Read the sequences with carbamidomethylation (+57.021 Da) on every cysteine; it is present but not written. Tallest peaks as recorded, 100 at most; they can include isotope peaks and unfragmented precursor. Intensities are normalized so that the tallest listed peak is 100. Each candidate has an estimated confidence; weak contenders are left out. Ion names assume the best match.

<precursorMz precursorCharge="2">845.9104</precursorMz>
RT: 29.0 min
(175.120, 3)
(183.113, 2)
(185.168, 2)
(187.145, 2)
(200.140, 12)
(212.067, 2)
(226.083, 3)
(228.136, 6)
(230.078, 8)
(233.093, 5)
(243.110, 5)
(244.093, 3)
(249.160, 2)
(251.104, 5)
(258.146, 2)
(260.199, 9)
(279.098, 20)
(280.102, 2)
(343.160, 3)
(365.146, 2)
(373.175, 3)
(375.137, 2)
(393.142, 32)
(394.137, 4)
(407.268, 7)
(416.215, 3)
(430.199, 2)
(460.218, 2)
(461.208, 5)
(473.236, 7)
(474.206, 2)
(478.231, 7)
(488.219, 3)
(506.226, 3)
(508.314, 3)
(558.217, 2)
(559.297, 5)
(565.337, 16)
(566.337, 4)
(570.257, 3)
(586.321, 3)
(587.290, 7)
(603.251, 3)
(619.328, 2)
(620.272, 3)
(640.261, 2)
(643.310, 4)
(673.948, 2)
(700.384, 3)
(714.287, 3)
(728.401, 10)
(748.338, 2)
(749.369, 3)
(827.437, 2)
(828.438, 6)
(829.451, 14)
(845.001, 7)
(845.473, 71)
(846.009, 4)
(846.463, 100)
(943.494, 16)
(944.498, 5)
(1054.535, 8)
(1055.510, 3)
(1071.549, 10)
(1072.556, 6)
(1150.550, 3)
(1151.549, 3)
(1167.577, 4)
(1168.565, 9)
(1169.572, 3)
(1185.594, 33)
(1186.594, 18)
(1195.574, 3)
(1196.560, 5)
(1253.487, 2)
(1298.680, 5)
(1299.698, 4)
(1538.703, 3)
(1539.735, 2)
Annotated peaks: 260.199 -> y_2; 407.268 -> y_3; 508.314 -> y_4; 565.337 -> y_5; 728.401 -> y_6; 829.451 -> y_7; 943.494 -> y_8; 1071.549 -> y_9; 1185.594 -> y_10; 1298.680 -> y_11; 279.098 -> b_2; 393.142 -> b_3; 506.226 -> b_4; 620.272 -> b_5; 748.338 -> b_6; 1054.535 -> y_9-NH3; 1167.577 -> y_10-H2O; 1168.565 -> y_10-NH3; 375.137 -> b_3-H2O; 488.219 -> b_4-H2O; 603.251 -> b_5-NH3; 251.104 -> a_2; 365.146 -> a_3; 478.231 -> a_4; 200.140 -> int. NI-CO; 228.136 -> int. NI; 230.078 -> int. DN; 243.110 -> int. NQ; 280.102 -> b_2 isotope; 566.337 -> y_5 isotope; 944.498 -> y_8 isotope; 1072.556 -> y_9 isotope; 1169.572 -> y_10-NH3 isotope; 1186.594 -> y_10 isotope
Shortlist:
#1 YDNINQNTYGTFLK (confidence 99%)
Chemical formula: C76H111N19O25
Calculated monoisotopic mass: 1689.7999 Da
Mass error: +3.8 ppm
Matched intensity: 48%
Bonds covered: 11 of 13
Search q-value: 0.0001

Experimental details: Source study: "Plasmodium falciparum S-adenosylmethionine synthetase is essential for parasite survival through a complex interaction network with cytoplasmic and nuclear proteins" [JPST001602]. The study characterises S-adenosylmethionine synthetase (PfSAMS) of Plasmodium falciparum with a conditional knockdown and proximity-dependent biotin identification (BioID). Parasite lines expressing PfSAMS fused to GFP-BirA were biotin-labelled, and biotinylated proteins from schizonts or gametocytes were enriched on streptavidin and compared with controls to define the PfSAMS interaction network. Biotin labelling (50 µM); streptavidin bead enrichment; SP3 tryptic digestion; nanoLC on HSS-T3 C18 with a 40-min gradient; Orbitrap Exploris 480 positive-mode DDA Top10; label-free quantification in MaxQuant; three technical replicates. The sample: organism: Plasmodium falciparum; strain: NF54; extract: streptavidin pull-down of biotinylated proteins; method: nanoLC-MS/MS Orbitrap Exploris 480 DDA positive mode. For digestion, trypsin was used. These are HCD spectra.